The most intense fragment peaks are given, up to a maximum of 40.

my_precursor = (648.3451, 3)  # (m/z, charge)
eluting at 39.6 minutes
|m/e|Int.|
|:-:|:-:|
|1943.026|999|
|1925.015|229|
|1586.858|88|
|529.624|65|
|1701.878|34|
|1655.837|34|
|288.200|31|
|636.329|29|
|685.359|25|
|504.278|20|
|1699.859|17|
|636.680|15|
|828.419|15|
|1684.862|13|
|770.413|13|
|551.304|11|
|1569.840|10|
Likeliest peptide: QLDSIVGERGRLDSELR
Assignment confidence: highly likely
Calculated mass: 1942.0232 Da
Neutral mass: 1942.013 Da
Residues the ladder does not order: Q1-L2, S4-E8, R9-D13, S14-E15, L16-R17
Peak labels: 288.200 [y2]; 504.278 [y4]; 551.304 [y9^2+]; 1586.858 [y14]; 529.624 [y14^3+]; 1701.878 [y15]; 1655.837 [b15]; 828.419 [b15^2+]; 685.359 [y12-17^2+]; 1569.840 [y14-17]; 1684.862 [y15-17]; 1943.026 [precursor]

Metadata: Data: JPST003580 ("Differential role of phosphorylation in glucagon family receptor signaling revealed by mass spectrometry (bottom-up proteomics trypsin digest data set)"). Taxon: Homo sapiens. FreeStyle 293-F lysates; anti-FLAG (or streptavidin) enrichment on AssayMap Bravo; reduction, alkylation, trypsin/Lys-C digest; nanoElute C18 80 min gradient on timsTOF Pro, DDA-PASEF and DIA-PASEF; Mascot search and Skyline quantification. Sample conditions: strain: FreeStyle 293-F; material: cells; treatment: vehicle (DMSO); time: 10 min. Enzyme used for proteolysis: trypsin.